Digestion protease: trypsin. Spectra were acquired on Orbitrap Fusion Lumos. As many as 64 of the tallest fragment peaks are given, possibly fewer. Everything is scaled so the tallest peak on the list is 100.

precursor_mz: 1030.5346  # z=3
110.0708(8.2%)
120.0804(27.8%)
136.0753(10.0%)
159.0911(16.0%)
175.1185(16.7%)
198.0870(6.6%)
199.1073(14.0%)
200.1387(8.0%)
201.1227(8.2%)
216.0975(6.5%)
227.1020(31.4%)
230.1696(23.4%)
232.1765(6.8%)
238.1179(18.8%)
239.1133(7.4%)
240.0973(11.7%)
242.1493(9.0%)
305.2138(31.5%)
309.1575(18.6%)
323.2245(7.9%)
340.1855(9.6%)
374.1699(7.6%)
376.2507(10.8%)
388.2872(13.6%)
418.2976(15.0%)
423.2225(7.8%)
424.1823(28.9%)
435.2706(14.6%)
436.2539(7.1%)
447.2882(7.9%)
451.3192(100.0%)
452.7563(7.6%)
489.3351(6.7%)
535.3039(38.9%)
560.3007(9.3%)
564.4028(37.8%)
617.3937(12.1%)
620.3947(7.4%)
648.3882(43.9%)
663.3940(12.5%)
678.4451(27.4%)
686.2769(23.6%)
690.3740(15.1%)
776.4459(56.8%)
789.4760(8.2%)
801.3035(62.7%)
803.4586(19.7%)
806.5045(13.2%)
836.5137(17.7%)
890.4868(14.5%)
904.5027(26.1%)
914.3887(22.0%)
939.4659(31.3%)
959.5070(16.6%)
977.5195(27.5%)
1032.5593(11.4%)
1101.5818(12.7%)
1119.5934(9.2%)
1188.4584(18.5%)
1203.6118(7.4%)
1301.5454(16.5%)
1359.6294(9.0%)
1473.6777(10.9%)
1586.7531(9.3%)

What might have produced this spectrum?
(tmtpro)-TEIQQQSALSLLNGTFDFQNDFLR
ID confidence: 99%
Next best: none

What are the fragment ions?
[(120.0804, "Imm-F"), (175.1185, "y1"), (305.2138, "whole tag"), (435.2706, "y3"), (535.3039, "b2"), (620.3947, "a3"), (648.3882, "b3"), (776.4459, "b4"), (904.5027, "b5"), (939.4659, "y7"), (1032.5593, "b6"), (1101.5818, "b7-H2O"), (1119.5934, "b7"), (1359.6294, "y11"), (1473.6777, "y12"), (1586.7531, "y13")]
Likely interfering peptide: (tmtpro)-AAEGGLSSPEFSELC(cam)IWLGSQIK(tmtpro)/3 at m/z 1029.88, with b2 447.2882, y1 451.3192, y2 564.4028, b5 690.3740, b6 803.4586, y5 836.5137, b7 890.4868, b8 977.5195, b10 1203.6118